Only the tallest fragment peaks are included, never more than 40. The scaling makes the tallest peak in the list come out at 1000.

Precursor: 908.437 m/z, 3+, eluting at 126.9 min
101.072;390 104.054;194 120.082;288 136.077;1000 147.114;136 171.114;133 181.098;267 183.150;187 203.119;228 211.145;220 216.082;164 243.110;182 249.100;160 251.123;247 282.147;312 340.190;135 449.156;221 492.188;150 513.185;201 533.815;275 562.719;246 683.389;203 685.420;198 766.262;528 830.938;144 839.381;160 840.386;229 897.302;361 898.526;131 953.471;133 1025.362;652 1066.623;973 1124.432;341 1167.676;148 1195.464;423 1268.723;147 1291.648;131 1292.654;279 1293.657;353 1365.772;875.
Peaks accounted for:
mz,ion
685.420,y5
898.526,y7
1066.623,y9
533.815,y9++
1167.676,y10
1268.723,y11
1365.772,y12
683.389,y12++
249.100,b2
492.188,b4
766.262,b6
897.302,b7
449.156,b7++
1025.362,b8
513.185,b8++
1124.432,b9
562.719,b9++
1195.464,b10
171.114,int(VA)
101.072,imm(Q)
104.054,imm(M)
120.082,imm(F)
136.077,imm(Y)
Possible sequences:
#1 (-17.03)-QHQDC(+57.02)NMQVAYPTTPANVFHLLR: 99%
Elemental formula: C119H179N35O35S2
Calculated mass: 2722.2744 Da
Backbone bonds with an ion: 13 of 22
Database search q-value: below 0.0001
Precursor neutral mass: 2722.289 Da
Order taken from the database: Q1-H2, Q3-D4, C5-N6, P15-A16, N17-V18, F19-R23

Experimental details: Sample from Candida albicans. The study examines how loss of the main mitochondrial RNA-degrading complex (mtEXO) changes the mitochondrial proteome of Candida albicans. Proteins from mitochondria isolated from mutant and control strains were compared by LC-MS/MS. enzyme=trypsin. MS2 spectra: HCD, acquired on LTQ Orbitrap Elite.